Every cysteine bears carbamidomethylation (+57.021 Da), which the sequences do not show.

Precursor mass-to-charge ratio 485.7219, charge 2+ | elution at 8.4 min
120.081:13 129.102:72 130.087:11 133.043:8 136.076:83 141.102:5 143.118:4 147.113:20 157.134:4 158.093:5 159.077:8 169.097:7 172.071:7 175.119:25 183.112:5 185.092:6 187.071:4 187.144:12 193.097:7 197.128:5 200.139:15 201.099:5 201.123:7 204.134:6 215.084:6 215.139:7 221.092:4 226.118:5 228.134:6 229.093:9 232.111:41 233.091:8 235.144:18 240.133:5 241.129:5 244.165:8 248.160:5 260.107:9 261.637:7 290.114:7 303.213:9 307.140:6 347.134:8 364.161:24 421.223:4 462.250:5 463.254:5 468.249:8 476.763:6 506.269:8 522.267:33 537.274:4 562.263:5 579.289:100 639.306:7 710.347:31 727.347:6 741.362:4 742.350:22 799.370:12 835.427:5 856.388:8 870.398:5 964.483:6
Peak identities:
y(1)	175.12
y(4)	522.27
y(5)	579.29
y(6)	742.35
y(7)	799.37
y(8)	856.39
b(3)	172.07
b(4)	229.09
y(1)-NH3	158.09
y(5)-NH3	562.26
a(4)	201.10
immonium Y	136.08
Proposed peptide: GGGGYGPSYR (99%)
Modified residues: none
Calculated mass: 969.4304 Da
Precursor error: -1.2 ppm
Matched intensity: 38%
Backbone bonds with an ion: 6 of 9
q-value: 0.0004
Neutral mass: 969.429 Da
Residues whose order the peaks leave open: P7-Y9

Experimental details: Proteins were cut into peptides with trypsin. Fragmentation = HCD.